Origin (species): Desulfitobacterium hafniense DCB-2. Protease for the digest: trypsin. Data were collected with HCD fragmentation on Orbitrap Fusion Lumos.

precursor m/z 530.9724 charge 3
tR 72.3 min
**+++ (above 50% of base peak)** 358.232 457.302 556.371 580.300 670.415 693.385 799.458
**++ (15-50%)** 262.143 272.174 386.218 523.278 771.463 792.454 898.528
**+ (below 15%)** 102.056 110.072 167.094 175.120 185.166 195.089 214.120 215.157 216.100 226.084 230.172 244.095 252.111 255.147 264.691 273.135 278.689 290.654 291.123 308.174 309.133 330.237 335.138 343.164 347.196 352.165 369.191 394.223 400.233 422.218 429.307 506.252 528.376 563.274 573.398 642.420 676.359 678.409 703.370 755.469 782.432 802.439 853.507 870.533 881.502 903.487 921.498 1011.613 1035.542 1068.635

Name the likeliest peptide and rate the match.
* (+229.16)-QVVNEVLGHNPR: almost certain, 99%

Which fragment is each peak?
immonium E at 102.056, immonium H at 110.072, internal GH-CO at 167.094, y(1) at 175.120, internal GH at 195.089, internal VN at 214.120, internal NE-CO at 216.100, internal NE-H2O at 226.084, intact tag at 230.172, internal NE at 244.095, internal HN at 252.111, y(2)-NH3 at 255.147, y(4) 2+ at 262.143, y(2) at 272.174, y(5) 2+ at 290.654, internal LGH at 308.174, internal GHN at 309.133, a(1) at 330.237, internal VNE at 343.164, y(6) 2+ at 347.196, b(1) at 358.232, y(3)-NH3 at 369.191, y(3) at 386.218, internal LGHN at 422.218, a(2) at 429.307, b(2) at 457.302, y(4)-NH3 at 506.252, y(4) at 523.278, a(3) at 528.376, b(3) at 556.371, y(5)-NH3 at 563.274, y(5) at 580.300, a(4) at 642.420, b(4) at 670.415, y(6)-NH3 at 676.359, y(6) at 693.385, a(5) at 771.463, b(5)-NH3 at 782.432, y(7) at 792.454, b(5) at 799.458, a(6) at 870.533, b(6)-NH3 at 881.502, b(6) at 898.528, y(8)-H2O at 903.487, y(8) at 921.498, b(7) at 1011.613, y(9) at 1035.542, b(8) at 1068.635

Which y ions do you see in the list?
y1, y2, y3, y4, y5, y6, y7, y8 and y9.

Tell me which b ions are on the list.
b1, b2, b3, b4, b5, b6, b7 and b8.

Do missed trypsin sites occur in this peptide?
It has none.

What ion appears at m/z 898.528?
You are looking at b(6) at m/z 898.528, which corresponds to the first 6 residues (QVVNEV), charge 1+.